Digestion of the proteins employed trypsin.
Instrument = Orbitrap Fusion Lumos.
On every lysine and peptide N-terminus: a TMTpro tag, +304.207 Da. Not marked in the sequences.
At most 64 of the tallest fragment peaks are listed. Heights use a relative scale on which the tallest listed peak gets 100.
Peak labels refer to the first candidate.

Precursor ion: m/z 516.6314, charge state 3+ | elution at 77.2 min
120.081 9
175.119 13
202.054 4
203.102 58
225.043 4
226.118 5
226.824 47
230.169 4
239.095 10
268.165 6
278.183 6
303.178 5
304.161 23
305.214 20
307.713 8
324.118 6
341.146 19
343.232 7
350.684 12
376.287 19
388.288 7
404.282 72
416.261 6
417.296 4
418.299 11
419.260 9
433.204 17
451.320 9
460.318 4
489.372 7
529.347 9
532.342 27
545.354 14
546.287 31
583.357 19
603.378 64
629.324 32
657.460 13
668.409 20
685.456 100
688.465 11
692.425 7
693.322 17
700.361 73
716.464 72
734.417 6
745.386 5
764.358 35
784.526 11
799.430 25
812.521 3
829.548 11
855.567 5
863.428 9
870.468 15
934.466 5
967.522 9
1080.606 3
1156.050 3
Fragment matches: y1 +R 175.119 | y2 +E 304.161 | y3 +E 433.204 | y4 +L 546.287 | y5 +M[Oxidation] 693.322 | y6 +A 764.358 | y7 +V 863.428 | y8 +A 934.466 | b1 +V 404.282 | b4 +LPA 685.456 | b5 +V 784.526 | b6 +A 855.567 | y5-CH4SO 629.324 | y6-CH4SO 700.361 | y7-CH4SO 799.430 | y8-CH4SO 870.468 | y9-CH4SO 967.522 | y10-CH4SO 1080.606 | a1 376.287 | a2 489.372 | a4 657.460 | internal PAV 268.165 | intact tag 305.214
Candidate sequences:
* VLPAVAM[Oxidation]LEER, probability 0.99
Modifications: oxidation on M7
Theoretical neutral mass: 1546.8714 Da
Share of listed intensity explained: 52%
Bond coverage: 9 of 10